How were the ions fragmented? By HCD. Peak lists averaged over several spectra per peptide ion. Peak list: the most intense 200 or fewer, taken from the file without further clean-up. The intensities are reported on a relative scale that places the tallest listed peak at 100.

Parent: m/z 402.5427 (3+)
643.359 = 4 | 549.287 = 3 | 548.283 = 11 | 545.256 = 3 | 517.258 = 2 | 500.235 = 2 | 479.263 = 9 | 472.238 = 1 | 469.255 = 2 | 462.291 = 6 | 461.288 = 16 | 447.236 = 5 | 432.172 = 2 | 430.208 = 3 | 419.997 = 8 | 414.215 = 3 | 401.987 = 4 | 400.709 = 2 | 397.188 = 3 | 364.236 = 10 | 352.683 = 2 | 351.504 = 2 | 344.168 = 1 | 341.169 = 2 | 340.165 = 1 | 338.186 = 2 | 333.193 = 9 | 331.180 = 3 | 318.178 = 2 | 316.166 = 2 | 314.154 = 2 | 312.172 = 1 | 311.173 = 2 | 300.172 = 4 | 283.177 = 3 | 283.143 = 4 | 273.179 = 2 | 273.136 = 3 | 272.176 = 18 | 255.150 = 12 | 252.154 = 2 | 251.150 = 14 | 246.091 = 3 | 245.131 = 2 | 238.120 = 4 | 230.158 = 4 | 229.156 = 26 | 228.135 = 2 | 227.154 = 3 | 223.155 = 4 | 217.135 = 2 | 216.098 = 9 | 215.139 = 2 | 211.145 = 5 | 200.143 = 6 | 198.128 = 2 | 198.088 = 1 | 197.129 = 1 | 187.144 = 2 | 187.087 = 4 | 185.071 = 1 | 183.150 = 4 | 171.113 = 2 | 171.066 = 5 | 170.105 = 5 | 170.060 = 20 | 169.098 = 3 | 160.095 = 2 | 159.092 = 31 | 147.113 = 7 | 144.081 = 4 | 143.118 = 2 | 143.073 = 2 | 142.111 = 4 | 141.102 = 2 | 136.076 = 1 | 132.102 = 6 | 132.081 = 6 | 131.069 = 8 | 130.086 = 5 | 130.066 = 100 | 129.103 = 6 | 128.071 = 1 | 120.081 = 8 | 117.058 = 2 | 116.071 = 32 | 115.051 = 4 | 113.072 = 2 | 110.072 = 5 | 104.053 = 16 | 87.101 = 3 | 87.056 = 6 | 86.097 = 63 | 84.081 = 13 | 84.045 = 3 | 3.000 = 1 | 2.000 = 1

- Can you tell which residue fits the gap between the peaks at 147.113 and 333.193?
  Subtraction gives 186.080, which matches the residue mass of tryptophan (W) (186.079).

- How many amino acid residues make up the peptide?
  10 residues long.

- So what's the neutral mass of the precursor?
  1204.606 Da [(m/z − 1.00728) × 3].

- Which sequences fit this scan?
  WLGGMLTNWK, firm, 99%

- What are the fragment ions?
  147.11 y1, 333.19 y2, 447.24 y3, 548.28 y4, 300.17 b2, 414.22 b4, 545.26 b5, 129.10 y1-H2O, 130.09 y1-NH3, 316.17 y2-NH3, 430.21 y3-NH3, 643.36 y5-H2O, 272.18 a2, 517.26 a5, 228.14 int. LGG, 246.09 int. GGM, 84.08 imm K-NH3, 86.10 imm L/I, 87.06 imm N, 104.05 imm M, 159.09 imm W, 87.10 imm L/I 13C, 160.10 imm W 13C, 273.18 a2 13C, 549.29 y4 13C

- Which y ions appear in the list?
  y1, y2, y3 and y4.

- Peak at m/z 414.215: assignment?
  At m/z 414.215: b4, corresponding to the first 4 residues (WLGG), charge 1+.

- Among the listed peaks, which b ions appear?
  b2, b4 and b5.

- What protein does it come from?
  Small ribosomal subunit protein uS2 (rpsB, P0A7V0), residues 96 to 105.